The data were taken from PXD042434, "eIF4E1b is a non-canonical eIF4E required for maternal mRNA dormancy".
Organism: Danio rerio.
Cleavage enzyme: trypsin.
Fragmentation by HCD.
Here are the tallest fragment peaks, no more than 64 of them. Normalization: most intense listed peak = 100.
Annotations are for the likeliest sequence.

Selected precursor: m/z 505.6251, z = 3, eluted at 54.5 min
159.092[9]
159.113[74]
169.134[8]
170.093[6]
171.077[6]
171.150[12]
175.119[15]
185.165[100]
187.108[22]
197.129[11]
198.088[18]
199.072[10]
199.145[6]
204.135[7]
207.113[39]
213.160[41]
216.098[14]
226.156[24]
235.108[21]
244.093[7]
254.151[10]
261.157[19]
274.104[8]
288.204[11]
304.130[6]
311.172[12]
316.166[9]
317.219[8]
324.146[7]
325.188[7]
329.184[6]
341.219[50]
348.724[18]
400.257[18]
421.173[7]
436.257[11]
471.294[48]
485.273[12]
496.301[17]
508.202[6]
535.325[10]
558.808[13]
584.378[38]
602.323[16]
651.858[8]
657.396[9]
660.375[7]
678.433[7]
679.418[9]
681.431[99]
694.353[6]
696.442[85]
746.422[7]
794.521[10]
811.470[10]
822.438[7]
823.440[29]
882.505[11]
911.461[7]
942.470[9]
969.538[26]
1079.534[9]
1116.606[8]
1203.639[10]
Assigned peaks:
- a2, 185.165
- b2, 213.160
- y2, 261.157
- int(SAD), 274.104
- int(PIN), 325.188
- y6²⁺, 348.724
- int(FSAD), 421.173
- y4, 471.294
- y9²⁺, 485.273
- y10²⁺, 558.808
- y11²⁺, 602.323
- y12²⁺, 651.858
- y6-NH3, 679.418
- y6, 696.442
- y7, 811.470
- y8, 882.505
- y9, 969.538
- y10, 1116.606
- y11, 1203.639
Sequence: IVVSFSADPKPINK, very high
Mods: none
Elemental formula: C70H115N17O20
Theoretical neutral mass: 1513.8504 Da
Precursor error: +2.0 ppm
Share of listed intensity explained: 38%
Protein: Rapunzel 5 (rpz5, A8KB57)
Protein positions: 313-326
Taxon: Danio rerio
Neutral mass: 1513.853 Da
Order not shown by the fragments: I1-V2, P9-K10, P11-I12, N13-K14
Likely co-fragmented peptide: QSLPPGLAVK, charge 2, m/z 505.31; its peaks: b2 216.098, y3 317.219, b3 329.184, y6 584.378, y7 681.431, y8 794.521